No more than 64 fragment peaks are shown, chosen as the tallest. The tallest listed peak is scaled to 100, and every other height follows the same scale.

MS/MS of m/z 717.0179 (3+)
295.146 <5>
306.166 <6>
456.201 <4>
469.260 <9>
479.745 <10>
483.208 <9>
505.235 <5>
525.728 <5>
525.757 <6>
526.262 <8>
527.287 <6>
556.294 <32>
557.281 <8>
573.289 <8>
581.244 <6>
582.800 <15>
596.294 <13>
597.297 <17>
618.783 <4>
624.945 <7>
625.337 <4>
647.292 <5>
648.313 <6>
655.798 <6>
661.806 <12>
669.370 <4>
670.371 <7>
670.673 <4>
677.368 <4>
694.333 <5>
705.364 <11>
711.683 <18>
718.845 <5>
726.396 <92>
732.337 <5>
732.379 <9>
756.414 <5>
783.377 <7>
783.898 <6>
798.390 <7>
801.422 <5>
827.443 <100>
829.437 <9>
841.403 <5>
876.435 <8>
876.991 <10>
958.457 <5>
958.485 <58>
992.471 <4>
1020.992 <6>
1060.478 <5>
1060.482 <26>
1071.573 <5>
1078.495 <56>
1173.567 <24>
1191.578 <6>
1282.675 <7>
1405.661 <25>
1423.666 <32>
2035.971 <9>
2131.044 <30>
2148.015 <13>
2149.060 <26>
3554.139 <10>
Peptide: IGPQHQAGSDSLMTGLSFFR [confident, 99%]
Modifications: none
Chemical formula: C94H145N27O29S
Mass error: -4.8 ppm
Precursor neutral mass: 2148.032 Da
Order not shown by the fragments: G2-A7, G8-S9, D10-S11, F18-R20
Identified fragments:
295.146  internal FF
469.260  y3
479.745  y8++
527.287  y9-H2O++
556.294  y4
596.294  b12++
661.806  b13++
669.370  y5
726.396  y6
732.337  b15-NH3++
732.379  b7
827.443  y7
876.435  b9
958.485  y8
1060.482  b11-H2O
1071.573  y9
1078.495  b11
1173.567  b12-H2O
1191.578  b12
1405.661  b14-H2O
1423.666  b14
2035.971  y19
2149.060  p

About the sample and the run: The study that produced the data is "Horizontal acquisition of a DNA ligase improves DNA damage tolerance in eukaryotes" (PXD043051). Sample species: Adineta vaga. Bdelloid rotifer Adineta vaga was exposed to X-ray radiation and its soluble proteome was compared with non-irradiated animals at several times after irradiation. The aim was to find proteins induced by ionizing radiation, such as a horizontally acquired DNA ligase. Experimental condition: material: whole animal soluble protein extract. The digest was prepared with trypsin. Instrument used: timsTOF Pro.